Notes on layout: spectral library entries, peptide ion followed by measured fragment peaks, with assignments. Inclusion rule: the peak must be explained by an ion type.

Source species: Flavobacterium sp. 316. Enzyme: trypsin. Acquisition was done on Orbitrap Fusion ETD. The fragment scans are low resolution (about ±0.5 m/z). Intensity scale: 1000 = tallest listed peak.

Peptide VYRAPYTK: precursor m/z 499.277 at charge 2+
(129.09,1000) (y1-H2O)
(136.19,260) (imm(Y))
(147.19,669) (y1)
(235.18,150) (a2)
(248.23,423) (y2)
(294.36,260) (b5++)
(419.33,260) (b3)
(473.37,109) (b4-NH3)
(508.27,69) (y4)
(579.43,63) (y5)
(735.40,121) (y6)
(736.40,68) (y6 isotope)
(750.46,450) (b6)
(751.46,240) (b6 isotope)
(823.47,182) (a7)
(833.42,183) (b7-H2O)
(851.50,145) (b7)
(852.45,97) (b7 isotope)
(898.46,114) (y7)
Confidence: 99%